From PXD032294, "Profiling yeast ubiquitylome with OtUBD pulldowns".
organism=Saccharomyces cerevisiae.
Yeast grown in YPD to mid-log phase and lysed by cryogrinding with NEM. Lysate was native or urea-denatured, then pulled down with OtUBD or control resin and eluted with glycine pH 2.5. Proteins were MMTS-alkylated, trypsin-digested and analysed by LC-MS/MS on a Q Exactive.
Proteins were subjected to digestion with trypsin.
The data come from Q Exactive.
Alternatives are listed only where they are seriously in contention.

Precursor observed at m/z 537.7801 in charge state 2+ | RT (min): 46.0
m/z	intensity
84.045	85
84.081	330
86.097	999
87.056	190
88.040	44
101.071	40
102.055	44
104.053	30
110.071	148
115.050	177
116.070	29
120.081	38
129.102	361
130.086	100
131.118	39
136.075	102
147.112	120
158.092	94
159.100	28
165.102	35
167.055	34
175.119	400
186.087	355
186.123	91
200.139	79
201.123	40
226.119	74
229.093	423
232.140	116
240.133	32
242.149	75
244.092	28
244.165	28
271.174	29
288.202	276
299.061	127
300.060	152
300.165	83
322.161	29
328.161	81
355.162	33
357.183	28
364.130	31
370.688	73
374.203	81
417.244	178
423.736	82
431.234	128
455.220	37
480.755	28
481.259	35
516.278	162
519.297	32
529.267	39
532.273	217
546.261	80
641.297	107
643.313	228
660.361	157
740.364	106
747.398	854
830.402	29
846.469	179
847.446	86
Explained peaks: 175.119 (y1) | 288.202 (y2) | 417.244 (y3) | 532.273 (y4) | 660.361 (y5) | 747.398 (y6) | 374.203 (y6 2+) | 846.469 (y7) | 423.736 (y7 2+) | 480.755 (y8 2+) | 115.050 (b1) | 229.093 (b2) | 328.161 (b3) | 158.092 (y1-NH3) | 271.174 (y2-NH3) | 87.056 (a1) | 300.165 (a3) | 529.267 (parent-NH3 2+) | 84.045 (E-H2O immonium) | 84.081 (K-NH3 immonium) | 86.097 (L/I immonium) | 88.040 (D immonium) | 102.055 (E immonium) | 481.259 (y8 2+ M+1)
What it could be:
#1 [+43.0058]-ANVSKDELR 90%
Calculated monoisotopic mass: 1073.5465 Da
Backbone bonds with an ion: 8 of 8
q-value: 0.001
Order taken from the database: none